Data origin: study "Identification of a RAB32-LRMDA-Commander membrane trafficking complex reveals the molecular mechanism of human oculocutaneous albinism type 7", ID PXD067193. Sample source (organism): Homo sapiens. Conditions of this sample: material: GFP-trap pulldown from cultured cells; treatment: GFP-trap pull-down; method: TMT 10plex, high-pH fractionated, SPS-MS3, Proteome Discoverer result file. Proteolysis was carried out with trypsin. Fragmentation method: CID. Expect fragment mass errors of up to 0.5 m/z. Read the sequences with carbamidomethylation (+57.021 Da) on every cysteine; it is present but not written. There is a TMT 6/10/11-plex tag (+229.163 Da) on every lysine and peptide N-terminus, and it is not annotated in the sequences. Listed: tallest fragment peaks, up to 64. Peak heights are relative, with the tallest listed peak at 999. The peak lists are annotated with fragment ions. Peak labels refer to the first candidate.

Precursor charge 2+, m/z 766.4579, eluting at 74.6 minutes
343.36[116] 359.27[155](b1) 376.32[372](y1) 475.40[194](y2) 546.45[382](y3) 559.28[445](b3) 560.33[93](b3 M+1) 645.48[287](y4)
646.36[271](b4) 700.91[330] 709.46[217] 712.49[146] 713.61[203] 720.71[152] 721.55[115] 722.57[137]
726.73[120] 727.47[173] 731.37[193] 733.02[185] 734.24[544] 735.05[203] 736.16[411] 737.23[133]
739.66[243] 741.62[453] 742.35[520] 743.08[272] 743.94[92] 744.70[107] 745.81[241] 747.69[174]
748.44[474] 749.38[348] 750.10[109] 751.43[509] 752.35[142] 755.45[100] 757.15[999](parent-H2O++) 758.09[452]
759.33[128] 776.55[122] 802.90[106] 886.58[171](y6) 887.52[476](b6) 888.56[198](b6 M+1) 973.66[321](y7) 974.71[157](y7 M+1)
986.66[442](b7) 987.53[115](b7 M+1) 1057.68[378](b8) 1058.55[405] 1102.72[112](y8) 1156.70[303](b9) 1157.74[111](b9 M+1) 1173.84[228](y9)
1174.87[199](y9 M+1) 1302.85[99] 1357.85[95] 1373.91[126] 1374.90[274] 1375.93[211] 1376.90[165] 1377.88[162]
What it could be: {"EAESLQVAVK": "very high"}
Share of listed intensity explained: 40%
Cleavages seen: 8 of 9
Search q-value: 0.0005
Protein match: Rho guanine nucleotide exchange factor 28 (ARHGEF28, Q8N1W1)
Position in protein: 1280-1289
Protein's organism: Homo sapiens
Measured neutral mass: 1530.901 Da